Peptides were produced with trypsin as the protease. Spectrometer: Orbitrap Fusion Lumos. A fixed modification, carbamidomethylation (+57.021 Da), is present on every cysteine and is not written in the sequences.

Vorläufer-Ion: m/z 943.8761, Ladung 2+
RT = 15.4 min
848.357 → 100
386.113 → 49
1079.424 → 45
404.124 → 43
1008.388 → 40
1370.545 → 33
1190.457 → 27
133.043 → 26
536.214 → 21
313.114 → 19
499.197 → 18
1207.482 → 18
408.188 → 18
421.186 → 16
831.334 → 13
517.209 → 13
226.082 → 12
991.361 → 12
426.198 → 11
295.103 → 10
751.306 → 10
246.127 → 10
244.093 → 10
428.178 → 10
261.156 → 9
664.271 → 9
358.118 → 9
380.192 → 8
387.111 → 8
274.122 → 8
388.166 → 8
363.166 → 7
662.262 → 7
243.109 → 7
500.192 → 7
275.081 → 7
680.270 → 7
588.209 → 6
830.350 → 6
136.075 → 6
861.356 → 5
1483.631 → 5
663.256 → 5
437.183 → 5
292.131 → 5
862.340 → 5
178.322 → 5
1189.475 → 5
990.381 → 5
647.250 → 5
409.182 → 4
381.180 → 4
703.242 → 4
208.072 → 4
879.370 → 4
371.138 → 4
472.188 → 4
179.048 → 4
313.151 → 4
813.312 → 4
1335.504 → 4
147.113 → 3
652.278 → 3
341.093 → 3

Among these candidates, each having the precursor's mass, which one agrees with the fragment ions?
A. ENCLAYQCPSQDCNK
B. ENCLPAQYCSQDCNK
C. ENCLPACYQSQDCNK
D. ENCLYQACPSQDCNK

Answer: D
Matched b and y ions by option: 14 for A, 12 for B, 13 for C and 17 for D.

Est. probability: 0.99
Annotated peaks:
147.113  y1
261.156  y2
421.186  y3
536.214  y4
664.271  y5
751.306  y6
848.357  y7
1008.388  y8
1079.424  y9
1207.482  y10
1370.545  y11
1483.631  y12
244.093  b2
404.124  b3
517.209  b4
680.270  b5
879.370  b7
647.250  y5-NH3
830.350  y7-H2O
831.334  y7-NH3
990.381  y8-H2O
991.361  y8-NH3
1189.475  y10-H2O
1190.457  y10-NH3
226.082  b2-H2O
386.113  b3-H2O
499.197  b4-H2O
662.262  b5-H2O
861.356  b7-H2O
862.340  b7-NH3
652.278  a5
246.127  int(CL-CO)
274.122  int(CL)
275.081  int(NC)
292.131  int(YQ)
313.151  int(PSQ)
363.166  int(YQA)
388.166  int(NCL)
428.178  int(PSQD)
437.183  int(CLY)
588.209  int(PSQDC)
133.043  imm. C(cam)
136.075  imm. Y